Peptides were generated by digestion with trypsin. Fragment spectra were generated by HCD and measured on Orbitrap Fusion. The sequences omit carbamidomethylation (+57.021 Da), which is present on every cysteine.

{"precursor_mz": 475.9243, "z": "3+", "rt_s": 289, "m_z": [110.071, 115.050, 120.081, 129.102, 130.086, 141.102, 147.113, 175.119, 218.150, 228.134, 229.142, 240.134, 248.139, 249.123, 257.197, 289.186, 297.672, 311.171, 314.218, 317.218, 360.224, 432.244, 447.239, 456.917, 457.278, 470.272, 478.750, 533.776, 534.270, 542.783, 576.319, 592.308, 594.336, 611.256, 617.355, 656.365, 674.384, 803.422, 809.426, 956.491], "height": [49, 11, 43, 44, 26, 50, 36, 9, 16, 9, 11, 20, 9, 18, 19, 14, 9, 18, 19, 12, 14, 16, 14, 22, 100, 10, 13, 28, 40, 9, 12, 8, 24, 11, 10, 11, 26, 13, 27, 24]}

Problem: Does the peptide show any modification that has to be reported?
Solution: Yes, as follows: a diglycine remnant of ubiquitin on K1.

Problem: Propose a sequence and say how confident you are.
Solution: {"K[GG]VQFSQHPAAAK": "99%"}

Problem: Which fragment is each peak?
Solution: H immonium at 110.071, F immonium at 120.081, y1-H2O at 129.102, y1-NH3 at 130.086, y1 at 147.113, y2 at 218.150, internal-VQ at 228.134, y5++ at 229.142, internal-PAA at 240.134, y3 at 289.186, y6++ at 297.672, internal-PAAA at 311.171, a2 at 314.218, y4 at 360.224, y5 at 457.278, b3 at 470.272, y9++ at 478.750, b8++ at 533.776, y10-NH3++ at 534.270, y10++ at 542.783, y11++ at 592.308, y6 at 594.336, y8 at 809.426, y9 at 956.491

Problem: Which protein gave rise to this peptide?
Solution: Peptide-N(4)-(N-acetyl-beta-glucosaminyl)asparagine amidase (Ngly1, Q9JI78), residues 119 to 130.

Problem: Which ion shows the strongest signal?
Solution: At m/z 457.278 the ion is y5, which denotes the last 5 residues (PAAAK), charge 1+.

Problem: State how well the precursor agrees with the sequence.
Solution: The error is -1.0 ppm, given a calculated m/z of 475.9248.

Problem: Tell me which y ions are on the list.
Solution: y1, y2, y3, y4, y5, y6, y8, y9, y10 and y11.